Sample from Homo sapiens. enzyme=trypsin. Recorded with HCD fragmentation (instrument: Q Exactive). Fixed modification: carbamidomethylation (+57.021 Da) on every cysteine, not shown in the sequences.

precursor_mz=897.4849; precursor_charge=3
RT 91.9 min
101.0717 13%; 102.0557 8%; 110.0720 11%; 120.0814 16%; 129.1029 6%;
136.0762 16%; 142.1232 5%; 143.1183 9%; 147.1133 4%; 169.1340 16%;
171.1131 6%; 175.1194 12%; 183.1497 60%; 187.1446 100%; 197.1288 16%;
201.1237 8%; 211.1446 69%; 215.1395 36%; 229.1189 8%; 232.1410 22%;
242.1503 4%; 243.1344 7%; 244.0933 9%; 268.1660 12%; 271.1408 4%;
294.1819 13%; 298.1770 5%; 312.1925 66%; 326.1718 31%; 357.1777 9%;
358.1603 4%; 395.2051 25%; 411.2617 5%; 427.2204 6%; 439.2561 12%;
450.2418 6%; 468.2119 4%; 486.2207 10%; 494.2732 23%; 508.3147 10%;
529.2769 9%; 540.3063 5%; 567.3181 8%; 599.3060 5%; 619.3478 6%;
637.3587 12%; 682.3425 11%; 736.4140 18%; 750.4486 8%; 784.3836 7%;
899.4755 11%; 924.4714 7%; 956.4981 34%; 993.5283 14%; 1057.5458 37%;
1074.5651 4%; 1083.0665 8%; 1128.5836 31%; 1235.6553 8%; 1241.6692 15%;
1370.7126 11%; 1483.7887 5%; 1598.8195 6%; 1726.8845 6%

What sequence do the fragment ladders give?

With a charge of 3+, the precursor at m/z 897.4849 amounts to 2689.433 Da as a neutral molecule.

Here is the y series, read from the C-terminus and starting from water plus a proton (19.018):
y1 175.1194: +156.1016 = R
y2 232.1410: +57.0216 = G
y3 395.2051: +163.0641 = Y
y4 494.2732: +99.0681 = V
y(n) 736.4140: +242.1408 = a gap (could be E + L/I, or K + N, in either order)
y(n) 899.4755: +163.0615 = Y
y(n) 956.4981: +57.0226 = G
y(n) 1057.5458: +101.0477 = T
y(n) 1128.5836: +71.0378 = A
y(n) 1241.6692: +113.0856 = L/I
y(n) 1370.7126: +129.0434 = E
y(n) 1483.7887: +113.0761 = L/I
y(n) 1598.8195: +115.0308 = D
y(n) 1726.8845: +128.0650 = Q
The last y ion falls 963.56 short of MH+, which corresponds to a gap, left open

b series, read from the N-terminus, beginning at a proton (1.007):
b2 215.1395: +214.1322 = a gap (could be L/I + T, in either order)
b3 312.1925: +97.0530 = P

b 312.1925 plus y 1726.8845 differs from the neutral mass plus two protons by 652.37 = a gap, left open

Reading, N- to C-terminus: [gap 214.1322]P[gap 652.37]QDLELATGY[gap 242.1408]VYGR (unresolved stretches are given as masses). L stands for leucine or isoleucine, which have the same mass.

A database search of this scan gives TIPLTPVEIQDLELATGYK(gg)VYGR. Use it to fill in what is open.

TI weighs 214.132, for the gap of 214.1322.
LTPVEI weighs 652.380, for the gap of 652.37.
K(gg) weighs 242.138, for the gap of 242.1408.
Whole peptide: calculated 2689.433 Da, measured 2689.433.

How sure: near certain
Annotated peaks:
101.0717: Imm-Q
102.0557: Imm-E
136.0762: Imm-Y
175.1194: y(1)
183.1497: int. IP-CO
187.1446: a(2)
197.1288: b(2)-H2O
201.1237: int. VE-CO
211.1446: int. IP
215.1395: b(2)
229.1189: int. VE
232.1410: y(2)
242.1503: int. IQ
243.1344: int. EI
244.0933: int. QD
294.1819: b(3)-H2O
298.1770: int. TPV
312.1925: b(3)
326.1718: int. PVE
357.1777: int. IQD
358.1603: int. DLE
395.2051: y(3)
411.2617: int. LTPV
427.2204: int. TPVE
439.2561: int. PVEI
450.2418: y(6)++
486.2207: int. EIQD
494.2732: y(4)
508.3147: b(5)-H2O
529.2769: y(8)++
567.3181: int. PVEIQ
637.3587: int. PLTPVE
682.3425: int. PVEIQD
736.4140: y(5)
899.4755: y(6)
956.4981: y(7)
1057.5458: y(8)
1074.5651: y(18)-NH3++
1083.0665: y(18)++
1128.5836: y(9)
1241.6692: y(10)
1370.7126: y(11)
1483.7887: y(12)
1598.8195: y(13)
1726.8845: y(14)